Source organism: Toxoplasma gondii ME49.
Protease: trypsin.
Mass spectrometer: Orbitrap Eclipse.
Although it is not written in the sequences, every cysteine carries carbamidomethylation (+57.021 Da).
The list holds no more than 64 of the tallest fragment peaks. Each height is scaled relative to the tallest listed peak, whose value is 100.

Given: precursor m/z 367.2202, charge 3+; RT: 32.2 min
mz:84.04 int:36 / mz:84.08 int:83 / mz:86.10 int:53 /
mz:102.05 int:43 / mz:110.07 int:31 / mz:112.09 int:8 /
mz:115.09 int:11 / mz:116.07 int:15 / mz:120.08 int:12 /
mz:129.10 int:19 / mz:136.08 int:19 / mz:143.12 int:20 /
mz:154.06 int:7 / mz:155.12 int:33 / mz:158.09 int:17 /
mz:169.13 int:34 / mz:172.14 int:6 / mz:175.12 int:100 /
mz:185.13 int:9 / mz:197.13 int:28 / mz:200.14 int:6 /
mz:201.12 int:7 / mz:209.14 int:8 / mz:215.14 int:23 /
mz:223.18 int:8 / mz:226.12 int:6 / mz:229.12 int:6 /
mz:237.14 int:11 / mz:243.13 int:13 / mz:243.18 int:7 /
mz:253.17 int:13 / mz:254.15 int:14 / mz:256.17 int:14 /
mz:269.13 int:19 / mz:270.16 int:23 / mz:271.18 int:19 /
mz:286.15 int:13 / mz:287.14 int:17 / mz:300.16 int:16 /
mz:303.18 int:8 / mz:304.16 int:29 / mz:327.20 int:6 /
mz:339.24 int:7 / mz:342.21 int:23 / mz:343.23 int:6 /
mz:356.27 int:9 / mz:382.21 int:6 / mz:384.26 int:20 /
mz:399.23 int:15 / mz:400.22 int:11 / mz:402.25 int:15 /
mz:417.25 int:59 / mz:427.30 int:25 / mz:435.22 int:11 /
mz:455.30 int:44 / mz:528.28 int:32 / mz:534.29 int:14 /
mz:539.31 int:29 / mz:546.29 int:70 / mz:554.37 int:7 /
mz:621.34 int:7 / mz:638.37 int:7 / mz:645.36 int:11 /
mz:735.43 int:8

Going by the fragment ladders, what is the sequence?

Converting the precursor at m/z 367.2202 (3+) to neutral mass gives 1098.639 Da.

The y-ion series, read from the C-terminus, with a start of 19.018 (water plus a proton):
y1 175.12: +156.10 = R
y2 304.16: +129.04 = E
y3 417.25: +113.09 = L/I
y4 546.29: +129.04 = E
y5 645.36: +99.07 = V
MH+ exceeds the last y ion by 454.29, corresponding to a gap, not read here

b ladder as read from the N-terminus, with a proton (1.007) as the base:
b2 200.14: +199.13 = a gap that may be A + K (this step gives no order)
b3 271.18: +71.04 = A
b4 384.26: +113.08 = L/I
b5 455.30: +71.04 = A
b6 554.37: +99.07 = V

What the steps support is [199.13 Da]ALAVELER; they leave the rest open. Mass does not tell L from I, so L stands for either.

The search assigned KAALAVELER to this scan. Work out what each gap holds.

199.13 = KA (calculated 199.132)
Calculated mass 1098.640 Da; observed 1098.639 Da.

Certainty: almost certain
What each peak is: 175.12 -> y1 | 304.16 -> y2 | 417.25 -> y3 | 546.29 -> y4 | 645.36 -> y5 | 200.14 -> b2 | 271.18 -> b3 | 384.26 -> b4 | 455.30 -> b5 | 554.37 -> b6 | 158.09 -> y1-NH3 | 286.15 -> y2-H2O | 287.14 -> y2-NH3 | 400.22 -> y3-NH3 | 528.28 -> y4-H2O | 253.17 -> b3-H2O | 254.15 -> b3-NH3 | 172.14 -> a2 | 243.18 -> a3 | 356.27 -> a4 | 427.30 -> a5 | 185.13 -> internal-AL | 201.12 -> internal-VE-CO | 215.14 -> internal-EL-CO | 229.12 -> internal-VE | 243.13 -> internal-EL | 256.17 -> internal-AAL | 300.16 -> internal-AVE | 327.20 -> internal-AALA | 84.04 -> immonium E-H2O | 84.08 -> immonium K-NH3 | 86.10 -> immonium L/I | 102.05 -> immonium E | 112.09 -> immonium R-NH3